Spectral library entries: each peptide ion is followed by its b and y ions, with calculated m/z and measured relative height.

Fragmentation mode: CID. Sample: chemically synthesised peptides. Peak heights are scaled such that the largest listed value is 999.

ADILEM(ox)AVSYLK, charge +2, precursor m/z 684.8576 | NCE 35
	260.197 -> 73 [y2]
	300.155 -> 183 [b3]
	413.239 -> 73 [b4]
	414.220 -> 12 [y7^2]
	423.260 -> 244 [y3]
	478.742 -> 37 [y8^2]
	510.292 -> 999 [y4]
	535.284 -> 268 [y9^2]
	542.282 -> 122 [b5]
	591.826 -> 37 [y10^2]
	609.361 -> 268 [y5]
	649.339 -> 110 [y11^2]
	680.398 -> 12 [y6]
	760.355 -> 134 [b7]
	827.433 -> 426 [y7]
	859.423 -> 500 [b8]
	946.455 -> 134 [b9]
	956.476 -> 585 [y8]
	1069.560 -> 158 [y9]
	1109.518 -> 73 [b10]
	1222.602 -> 256 [b11]

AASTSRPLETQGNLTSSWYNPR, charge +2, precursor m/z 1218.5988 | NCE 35
	386.215 -> 36 [y3]
	549.278 -> 71 [y4]
	574.294 -> 178 [b6]
	735.357 -> 107 [y5]
	762.365 -> 18 [y13^2]
	784.431 -> 107 [b8]
	822.389 -> 143 [y6]
	826.887 -> 18 [y14^2]
	883.429 -> 18 [y15^2]
	909.421 -> 285 [y7]
	913.474 -> 606 [b9]
	931.955 -> 71 [y16^2]
	1010.469 -> 357 [y8]
	1014.521 -> 54 [b10]
	1025.995 -> 18 [b19^2]
	1053.522 -> 214 [y18^2]
	1104.046 -> 107 [y19^2]
	1123.553 -> 143 [y9]
	1131.543 -> 54 [b21^2]
	1142.580 -> 178 [b11]
	1147.562 -> 125 [y20^2]
	1183.080 -> 161 [y21^2]
	1199.601 -> 71 [b12]
	1237.596 -> 89 [y10]
	1294.617 -> 303 [y11]
	1313.644 -> 143 [b13]
	1422.676 -> 161 [y12]
	1426.729 -> 107 [b14]
	1523.724 -> 963 [y13]
	1527.776 -> 54 [b15]
	1614.808 -> 107 [b16]
	1652.766 -> 143 [y14]
	1701.840 -> 89 [b17]
	1862.903 -> 999 [y16]
	1887.920 -> 107 [b18]

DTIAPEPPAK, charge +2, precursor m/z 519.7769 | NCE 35
	217.082 -> 30 [b2]
	319.679 -> 50 [y6^2]
	330.166 -> 180 [b3]
	355.198 -> 10 [y7^2]
	401.203 -> 599 [b4]
	412.255 -> 190 [y4]
	627.298 -> 30 [b6]
	638.351 -> 999 [y6]
	709.388 -> 440 [y7]
	822.472 -> 90 [y8]